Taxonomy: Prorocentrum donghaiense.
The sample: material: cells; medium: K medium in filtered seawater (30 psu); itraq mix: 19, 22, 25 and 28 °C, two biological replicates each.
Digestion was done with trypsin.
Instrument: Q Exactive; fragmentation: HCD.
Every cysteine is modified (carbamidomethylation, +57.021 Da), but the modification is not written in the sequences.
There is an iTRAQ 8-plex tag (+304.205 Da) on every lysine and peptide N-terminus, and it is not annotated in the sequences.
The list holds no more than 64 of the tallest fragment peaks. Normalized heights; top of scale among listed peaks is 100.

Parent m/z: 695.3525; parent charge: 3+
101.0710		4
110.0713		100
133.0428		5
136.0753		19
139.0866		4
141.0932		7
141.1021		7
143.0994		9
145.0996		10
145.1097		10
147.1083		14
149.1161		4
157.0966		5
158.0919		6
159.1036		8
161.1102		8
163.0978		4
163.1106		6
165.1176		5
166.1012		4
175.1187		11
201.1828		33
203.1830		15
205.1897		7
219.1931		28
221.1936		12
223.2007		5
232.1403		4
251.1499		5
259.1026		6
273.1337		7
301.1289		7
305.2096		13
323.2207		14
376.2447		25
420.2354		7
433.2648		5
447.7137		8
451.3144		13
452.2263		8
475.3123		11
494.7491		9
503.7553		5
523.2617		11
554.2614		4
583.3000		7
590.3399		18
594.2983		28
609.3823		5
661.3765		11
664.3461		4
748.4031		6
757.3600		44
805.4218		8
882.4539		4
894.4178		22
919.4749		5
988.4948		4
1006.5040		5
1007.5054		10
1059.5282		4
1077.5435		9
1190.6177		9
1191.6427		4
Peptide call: AVDASGNSALHYAAGYGR
Assignment confidence: near certain, 99%
Other candidates: none found
Theoretical neutral mass: 2083.0390 Da; Explained intensity: 60%; Bonds covered: 16 of 17; Neutral mass: 2083.036 Da; Order taken from the database: G15-Y16
Interpreted peaks: {"110.07": "immonium H", "136.08": "immonium Y", "158.09": "y1-NH3", "175.12": "y1", "232.14": "y2", "251.15": "internal LH", "259.10": "internal SGN", "273.13": "internal HY-CO", "301.13": "internal HY", "305.21": "intact tag", "376.24": "b1", "447.71": "y8++", "452.23": "y4", "475.31": "b2", "523.26": "y5", "583.30": "y11++", "590.34": "b3", "594.30": "y6", "661.38": "b4", "664.35": "b11++", "748.40": "b5", "757.36": "y7", "805.42": "b6", "894.42": "y8", "919.47": "b7", "988.49": "b8-H2O", "1006.50": "b8", "1007.51": "y9", "1059.53": "b9-H2O", "1077.54": "b9", "1190.62": "b10"}